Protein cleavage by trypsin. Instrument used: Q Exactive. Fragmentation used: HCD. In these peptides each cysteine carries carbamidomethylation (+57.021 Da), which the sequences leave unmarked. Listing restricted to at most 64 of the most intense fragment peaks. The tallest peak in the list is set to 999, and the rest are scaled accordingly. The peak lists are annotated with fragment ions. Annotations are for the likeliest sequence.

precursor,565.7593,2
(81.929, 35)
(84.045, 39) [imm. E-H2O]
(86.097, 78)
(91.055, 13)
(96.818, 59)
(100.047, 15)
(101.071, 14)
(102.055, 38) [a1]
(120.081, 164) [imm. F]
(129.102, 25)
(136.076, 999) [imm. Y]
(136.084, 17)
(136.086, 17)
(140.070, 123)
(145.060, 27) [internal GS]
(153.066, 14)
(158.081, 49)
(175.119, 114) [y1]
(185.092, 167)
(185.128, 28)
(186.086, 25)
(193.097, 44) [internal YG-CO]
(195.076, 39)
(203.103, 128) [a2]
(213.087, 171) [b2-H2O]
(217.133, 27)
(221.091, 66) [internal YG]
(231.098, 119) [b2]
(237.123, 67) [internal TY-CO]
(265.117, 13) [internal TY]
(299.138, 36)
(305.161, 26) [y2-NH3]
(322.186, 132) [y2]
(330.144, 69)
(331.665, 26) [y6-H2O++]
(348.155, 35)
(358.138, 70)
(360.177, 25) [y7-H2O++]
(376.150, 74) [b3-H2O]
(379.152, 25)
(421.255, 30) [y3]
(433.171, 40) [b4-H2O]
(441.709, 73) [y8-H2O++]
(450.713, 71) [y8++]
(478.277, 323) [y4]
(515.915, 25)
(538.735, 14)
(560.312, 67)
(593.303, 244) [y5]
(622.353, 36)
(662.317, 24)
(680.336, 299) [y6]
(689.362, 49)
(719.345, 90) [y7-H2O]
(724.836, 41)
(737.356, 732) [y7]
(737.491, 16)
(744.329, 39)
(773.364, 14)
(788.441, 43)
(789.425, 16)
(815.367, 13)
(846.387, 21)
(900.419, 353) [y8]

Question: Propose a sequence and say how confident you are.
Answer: ETYGSDGVFR 99%

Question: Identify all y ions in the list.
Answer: y1, y2, y3, y4, y5, y6, y7 and y8.

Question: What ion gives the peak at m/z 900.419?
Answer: You are looking at y8 at m/z 900.419, which corresponds to the last 8 residues (YGSDGVFR), charge 1+.